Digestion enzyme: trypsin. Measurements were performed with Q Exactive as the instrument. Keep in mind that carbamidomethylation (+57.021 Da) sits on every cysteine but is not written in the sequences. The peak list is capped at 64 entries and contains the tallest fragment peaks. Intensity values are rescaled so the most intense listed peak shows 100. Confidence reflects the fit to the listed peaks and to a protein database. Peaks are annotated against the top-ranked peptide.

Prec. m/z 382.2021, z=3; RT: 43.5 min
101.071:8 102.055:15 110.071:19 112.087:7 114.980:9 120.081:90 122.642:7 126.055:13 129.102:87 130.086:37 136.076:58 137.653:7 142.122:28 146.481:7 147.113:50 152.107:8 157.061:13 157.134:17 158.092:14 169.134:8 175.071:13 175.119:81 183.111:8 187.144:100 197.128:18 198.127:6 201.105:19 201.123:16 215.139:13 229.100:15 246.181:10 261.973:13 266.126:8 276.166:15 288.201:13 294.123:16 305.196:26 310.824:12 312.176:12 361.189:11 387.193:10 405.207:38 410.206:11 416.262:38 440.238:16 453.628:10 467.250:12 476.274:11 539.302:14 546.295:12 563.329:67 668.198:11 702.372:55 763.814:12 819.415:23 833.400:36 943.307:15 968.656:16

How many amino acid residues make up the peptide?
9 residues in total.

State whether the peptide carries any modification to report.
No modifications to list.

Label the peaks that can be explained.
101.071 -> Imm-Q, 110.071 -> Imm-H, 112.087 -> Imm-R-NH3, 136.076 -> Imm-Y, 158.092 -> y(1)-NH3, 175.119 -> y(1), 187.144 -> a(2), 197.128 -> b(2)-H2O, 215.139 -> b(2), 310.824 -> y(7)+++, 440.238 -> y(3), 539.302 -> y(4), 702.372 -> y(5), 833.400 -> y(6)

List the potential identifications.
ITPMYVHQR
Certainty: firm, 99%